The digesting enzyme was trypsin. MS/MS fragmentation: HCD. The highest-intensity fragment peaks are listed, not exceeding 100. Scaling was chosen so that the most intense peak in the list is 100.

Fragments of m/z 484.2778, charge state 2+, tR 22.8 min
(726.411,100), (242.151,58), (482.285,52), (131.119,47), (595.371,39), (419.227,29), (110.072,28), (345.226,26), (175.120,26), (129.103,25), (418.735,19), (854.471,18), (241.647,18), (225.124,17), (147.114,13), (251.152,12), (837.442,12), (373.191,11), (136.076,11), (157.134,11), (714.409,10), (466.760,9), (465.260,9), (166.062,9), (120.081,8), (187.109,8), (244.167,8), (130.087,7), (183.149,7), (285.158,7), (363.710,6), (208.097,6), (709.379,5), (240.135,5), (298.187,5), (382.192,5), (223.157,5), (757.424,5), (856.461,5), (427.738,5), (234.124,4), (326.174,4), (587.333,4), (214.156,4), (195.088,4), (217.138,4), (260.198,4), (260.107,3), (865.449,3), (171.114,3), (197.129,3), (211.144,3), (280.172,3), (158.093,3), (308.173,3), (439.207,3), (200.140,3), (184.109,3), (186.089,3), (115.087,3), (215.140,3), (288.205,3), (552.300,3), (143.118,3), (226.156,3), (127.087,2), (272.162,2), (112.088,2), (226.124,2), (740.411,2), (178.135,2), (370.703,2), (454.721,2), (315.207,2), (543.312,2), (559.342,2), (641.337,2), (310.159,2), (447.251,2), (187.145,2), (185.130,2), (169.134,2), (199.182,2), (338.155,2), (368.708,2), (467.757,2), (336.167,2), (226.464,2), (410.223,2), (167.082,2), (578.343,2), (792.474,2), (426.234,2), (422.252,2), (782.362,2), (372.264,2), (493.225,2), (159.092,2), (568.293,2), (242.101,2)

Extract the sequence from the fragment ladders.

With a charge of 2+, the precursor at m/z 484.2778 amounts to 966.541 Da as a neutral molecule.

y series, reading in from the C-terminus, initial value water plus a proton (19.018):
y1 175.120: +156.102 = R
y2 288.205: +113.085 = L/I
y3 345.226: +57.021 = G
y4 482.285: +137.059 = H
y5 595.371: +113.086 = L/I
y6 726.411: +131.040 = M
y7 854.471: +128.060 = Q
Step from the final y ion to the whole peptide (MH+): 113.08 = L/I

Beginning at a proton (1.007), read the b ions from the N-terminus:
b2 242.151: +241.144 = a gap that could be L/I + Q
b3 373.191: +131.040 = M

The peptide LQMLHGIR is the match, with a theoretical mass of 966.543 Da. Caveat: nothing in these steps tells L from I.

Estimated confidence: confident
Fragment assignments: y1 175.120 | y2 288.205 | y3 345.226 | y4 482.285 | y4²⁺ 241.647 | y5 595.371 | y5²⁺ 298.187 | y6 726.411 | y6²⁺ 363.710 | y7 854.471 | y7²⁺ 427.738 | b2 242.151 | b3 373.191 | y1-NH3 158.093 | y4-NH3 465.260 | y5-NH3 578.343 | y6-NH3 709.379 | y7-NH3 837.442 | y7-NH3²⁺ 419.227 | b2-NH3 225.124 | a2 214.156 | int(GI-CO) 143.118 | int(GI) 171.114 | int(HG) 195.088 | int(LH-CO) 223.157 | int(LH) 251.152 | int(QM) 260.107 | int(LHG) 308.173 | int(MLH) 382.192 | Imm-H 110.072 | Imm-R-NH3 112.088